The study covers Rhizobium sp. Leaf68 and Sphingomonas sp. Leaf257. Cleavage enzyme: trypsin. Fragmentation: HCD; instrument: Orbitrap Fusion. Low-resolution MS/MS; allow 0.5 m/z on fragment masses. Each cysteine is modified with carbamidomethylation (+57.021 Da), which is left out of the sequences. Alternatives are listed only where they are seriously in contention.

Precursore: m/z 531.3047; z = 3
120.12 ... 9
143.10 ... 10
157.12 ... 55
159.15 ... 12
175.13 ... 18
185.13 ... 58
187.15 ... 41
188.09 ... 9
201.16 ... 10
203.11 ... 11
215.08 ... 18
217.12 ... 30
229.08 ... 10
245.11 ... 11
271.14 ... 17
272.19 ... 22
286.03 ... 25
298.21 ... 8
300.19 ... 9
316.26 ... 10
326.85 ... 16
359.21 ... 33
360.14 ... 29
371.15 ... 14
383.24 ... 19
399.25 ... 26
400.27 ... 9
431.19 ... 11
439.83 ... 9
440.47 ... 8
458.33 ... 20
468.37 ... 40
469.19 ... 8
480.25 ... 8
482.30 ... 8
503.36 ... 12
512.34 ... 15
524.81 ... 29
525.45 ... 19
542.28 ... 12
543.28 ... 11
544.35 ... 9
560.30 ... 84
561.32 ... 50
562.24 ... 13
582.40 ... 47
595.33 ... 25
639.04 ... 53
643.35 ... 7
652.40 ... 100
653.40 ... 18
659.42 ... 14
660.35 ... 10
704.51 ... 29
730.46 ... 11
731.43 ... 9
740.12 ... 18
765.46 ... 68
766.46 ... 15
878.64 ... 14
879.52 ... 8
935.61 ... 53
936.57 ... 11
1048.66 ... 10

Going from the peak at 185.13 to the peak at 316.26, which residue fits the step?
A difference of 131.13 is observed; it matches methionine (M), residue mass 131.04.

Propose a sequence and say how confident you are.
IAMLDLGLIGHVSPR
Match confidence: confident

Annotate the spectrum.
y1	175.13
y2	272.19
y3	359.21
y4	458.33
y5	595.33
y6	652.40
y6^2+	326.85
y7	765.46
y7^2+	383.24
y8	878.64
y8^2+	439.83
y9	935.61
y9^2+	468.37
y10	1048.66
y10^2+	524.81
y11^2+	582.40
y12^2+	639.04
y13^2+	704.51
y14^2+	740.12
b2	185.13
b3	316.26
a2 or y1-H2O	157.12
b3-H2O or y5^2+	298.21
y6 13C	653.40
y7 13C	766.46
y8 13C	879.52
y9 13C	936.57

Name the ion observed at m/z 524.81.
m/z 524.81: y10^2+, the last 10 residues (LGLIGHVSPR), charge 2+.

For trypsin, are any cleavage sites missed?
Missed sites: 0.

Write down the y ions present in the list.
y1, y2, y3, y4, y5, y6, y7, y8, y9, y10, y11, y12, y13 and y14.

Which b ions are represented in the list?
b2 and b3.